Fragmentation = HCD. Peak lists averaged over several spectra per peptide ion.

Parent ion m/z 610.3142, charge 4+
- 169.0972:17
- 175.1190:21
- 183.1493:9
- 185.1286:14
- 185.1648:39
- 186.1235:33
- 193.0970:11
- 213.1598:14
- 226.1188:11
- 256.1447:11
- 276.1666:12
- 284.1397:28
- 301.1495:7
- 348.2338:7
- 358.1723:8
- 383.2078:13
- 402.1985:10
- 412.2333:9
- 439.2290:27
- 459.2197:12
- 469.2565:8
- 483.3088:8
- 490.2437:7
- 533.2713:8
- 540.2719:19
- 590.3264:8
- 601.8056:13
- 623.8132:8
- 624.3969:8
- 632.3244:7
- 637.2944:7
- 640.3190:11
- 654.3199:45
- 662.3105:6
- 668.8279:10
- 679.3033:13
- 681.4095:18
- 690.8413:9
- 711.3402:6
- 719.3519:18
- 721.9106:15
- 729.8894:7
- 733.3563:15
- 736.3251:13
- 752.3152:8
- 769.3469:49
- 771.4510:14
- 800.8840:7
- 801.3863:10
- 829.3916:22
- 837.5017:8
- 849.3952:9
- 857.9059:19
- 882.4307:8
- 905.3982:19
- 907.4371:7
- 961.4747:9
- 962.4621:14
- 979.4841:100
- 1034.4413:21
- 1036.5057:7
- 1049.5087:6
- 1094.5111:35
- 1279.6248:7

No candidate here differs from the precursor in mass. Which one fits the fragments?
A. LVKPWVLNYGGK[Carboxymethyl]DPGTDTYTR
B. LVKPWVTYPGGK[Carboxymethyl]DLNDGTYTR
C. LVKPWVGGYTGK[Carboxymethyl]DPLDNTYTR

C: LVKPWVGGYTGK[Carboxymethyl]DPLDNTYTR.

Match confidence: 99%
Peak labels:
175.1190 → y(1)
185.1648 → a(2)
213.1598 → b(2)
256.1447 → internal PW-CO
276.1666 → y(2)
284.1397 → internal PW
383.2078 → internal PWV
412.2333 → internal KPW
439.2290 → y(3)
490.2437 → y(8)(2+)
540.2719 → y(4)
637.2944 → y(5)-NH3
654.3199 → y(5)
752.3152 → y(6)-NH3
769.3469 → y(6)
837.5017 → b(8)
849.3952 → y(15)-H2O(2+)
882.4307 → y(7)
961.4747 → y(8)-H2O
962.4621 → y(8)-NH3
979.4841 → y(8)
1094.5111 → y(9)